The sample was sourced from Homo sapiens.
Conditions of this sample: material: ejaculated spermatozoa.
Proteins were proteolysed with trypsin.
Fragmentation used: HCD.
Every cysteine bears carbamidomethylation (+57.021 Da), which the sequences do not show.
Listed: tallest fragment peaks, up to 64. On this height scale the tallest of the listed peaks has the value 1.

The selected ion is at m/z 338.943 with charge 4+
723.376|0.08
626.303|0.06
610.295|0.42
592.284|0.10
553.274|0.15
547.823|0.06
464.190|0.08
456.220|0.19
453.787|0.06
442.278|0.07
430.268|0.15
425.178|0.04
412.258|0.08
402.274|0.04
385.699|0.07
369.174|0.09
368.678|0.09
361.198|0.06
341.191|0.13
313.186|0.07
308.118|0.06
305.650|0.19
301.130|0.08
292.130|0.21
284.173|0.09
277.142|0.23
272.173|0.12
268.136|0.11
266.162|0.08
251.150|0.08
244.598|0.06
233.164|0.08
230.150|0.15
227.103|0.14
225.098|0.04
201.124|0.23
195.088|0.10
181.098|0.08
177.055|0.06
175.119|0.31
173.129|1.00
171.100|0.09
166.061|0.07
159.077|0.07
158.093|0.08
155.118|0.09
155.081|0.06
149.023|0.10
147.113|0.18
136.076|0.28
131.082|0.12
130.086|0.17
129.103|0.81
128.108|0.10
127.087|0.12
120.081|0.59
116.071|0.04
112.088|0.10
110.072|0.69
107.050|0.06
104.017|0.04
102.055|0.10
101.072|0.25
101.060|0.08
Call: TVTKTVIGPDGHK
Probability: 99%
Close rivals: nothing close
Elemental formula: C59H101N17O19
Cleavages seen: 10 of 12
Order taken from the database: T1-V2, T3-K4
Peak identities: 147.113 y1 | 284.173 y2 | 341.191 y3 | 171.100 y3²⁺ | 456.220 y4 | 553.274 y5 | 277.142 y5²⁺ | 610.295 y6 | 305.650 y6²⁺ | 723.376 y7 | 201.124 b2 | 430.268 b4 | 266.162 b5²⁺ | 129.103 y1-H2O | 130.086 y1-NH3 | 268.136 y5-H2O²⁺ | 592.284 y6-H2O | 412.258 b4-H2O | 173.129 a2 | 402.274 a4 | 127.087 internal GP-CO | 155.081 internal GP | 195.088 internal GH | 230.150 internal TK | 110.072 imm(H)